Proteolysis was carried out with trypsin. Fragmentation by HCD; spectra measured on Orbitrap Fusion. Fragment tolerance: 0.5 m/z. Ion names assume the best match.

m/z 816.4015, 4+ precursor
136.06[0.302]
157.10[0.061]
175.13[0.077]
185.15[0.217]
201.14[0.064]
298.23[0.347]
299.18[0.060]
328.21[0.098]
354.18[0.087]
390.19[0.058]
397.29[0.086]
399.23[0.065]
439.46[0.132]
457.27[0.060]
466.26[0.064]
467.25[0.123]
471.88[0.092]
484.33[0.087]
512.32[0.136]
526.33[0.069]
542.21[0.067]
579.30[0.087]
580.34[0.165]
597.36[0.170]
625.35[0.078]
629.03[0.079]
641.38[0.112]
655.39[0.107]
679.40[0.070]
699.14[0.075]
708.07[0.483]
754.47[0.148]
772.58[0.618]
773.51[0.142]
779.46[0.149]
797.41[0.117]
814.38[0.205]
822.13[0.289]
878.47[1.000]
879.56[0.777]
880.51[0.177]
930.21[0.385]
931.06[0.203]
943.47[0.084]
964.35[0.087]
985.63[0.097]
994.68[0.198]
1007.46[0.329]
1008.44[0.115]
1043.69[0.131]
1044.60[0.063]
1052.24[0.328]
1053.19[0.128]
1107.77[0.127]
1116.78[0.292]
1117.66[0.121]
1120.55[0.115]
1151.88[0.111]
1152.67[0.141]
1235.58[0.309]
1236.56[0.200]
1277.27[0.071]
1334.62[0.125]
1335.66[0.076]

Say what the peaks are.
ion	m/z
y1	175.13
y10	1043.69
y12++	629.03
y13++	679.40
y14++	708.07
y15++	772.58
y16++	822.13
y18++	930.21
y19++	994.68
y20++	1052.24
y21++	1116.78
y22++	1151.88
y24++	1277.27
b4	484.33
b5	597.36
b7	797.41
b7++	399.23
y1-H2O	157.10
y19-H2O++	985.63
b3-NH3	354.18
b4-H2O	466.26
b4-NH3	467.25
b5-NH3	580.34
b7-H2O	779.46
b8-NH3	943.47
b5-H2O or y11++	579.30
imm(Y)	136.06

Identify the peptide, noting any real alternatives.
QQNLILSYAEDETDVEGTVNGVTHTSTGKR (high)

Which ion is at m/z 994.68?
m/z 994.68: y19++, the last 19 residues (ETDVEGTVNGVTHTSTGKR), charge 2+.